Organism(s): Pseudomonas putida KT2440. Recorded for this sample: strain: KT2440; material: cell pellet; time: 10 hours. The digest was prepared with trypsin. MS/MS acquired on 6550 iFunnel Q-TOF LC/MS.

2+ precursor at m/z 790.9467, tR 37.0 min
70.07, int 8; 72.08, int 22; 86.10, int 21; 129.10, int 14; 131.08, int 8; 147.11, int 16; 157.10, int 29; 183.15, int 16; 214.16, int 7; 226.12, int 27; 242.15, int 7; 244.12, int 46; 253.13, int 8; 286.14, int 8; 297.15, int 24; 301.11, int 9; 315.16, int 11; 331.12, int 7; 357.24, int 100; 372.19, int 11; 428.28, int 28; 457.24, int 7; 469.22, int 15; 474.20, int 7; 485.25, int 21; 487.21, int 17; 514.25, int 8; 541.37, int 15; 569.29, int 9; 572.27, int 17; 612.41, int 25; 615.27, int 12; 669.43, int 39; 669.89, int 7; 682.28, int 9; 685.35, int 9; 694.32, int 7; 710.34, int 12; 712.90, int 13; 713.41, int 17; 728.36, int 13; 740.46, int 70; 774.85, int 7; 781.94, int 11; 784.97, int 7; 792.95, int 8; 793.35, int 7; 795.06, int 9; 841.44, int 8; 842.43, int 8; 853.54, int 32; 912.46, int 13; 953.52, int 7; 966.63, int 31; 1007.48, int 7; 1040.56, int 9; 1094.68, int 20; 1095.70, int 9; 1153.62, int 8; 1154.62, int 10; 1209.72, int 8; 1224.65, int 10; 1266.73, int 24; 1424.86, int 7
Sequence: GVSAGDQLIAGALAPIK, very strong, 99%
Modifications: none; Molecular formula: C70H121N19O22; Theoretical neutral mass: 1579.8934 Da; Explained intensity: 69%; Cleavages seen: 13 of 16; Order not fixed by the main ion series: G1-V2, S3-A4, P15-I16
Peak annotations: 357.24 [y3] | 740.46 [y8] | 669.43 [y7] | 853.54 [y9] | 966.63 [y10] | 157.10 [b2] | 428.28 [y4] | 226.12 [b3-18] | 612.41 [y6] | 297.15 [b4-18] | 1266.73 [y13] | 72.08 [imm. V] | 86.10 [imm. L/I] | 1094.68 [y11] | 487.21 [b6] | 147.11 [y1] | 541.37 [y5] | 129.10 [a2] | 912.46 [b10] | 728.36 [b8] | 712.90 [y15^2] | 615.27 [b7] | 710.34 [b8-18] | 781.94 [precursor-18^2] | 315.16 [b4] | 372.19 [b5] | 1224.65 [b14] | 1154.62 [b13 iso1] | 301.11 [internal GDQ] | 70.07 [imm. P] | 1153.62 [b13] | 841.44 [b9] | 1209.72 [y12] | 331.12 [internal SAGD]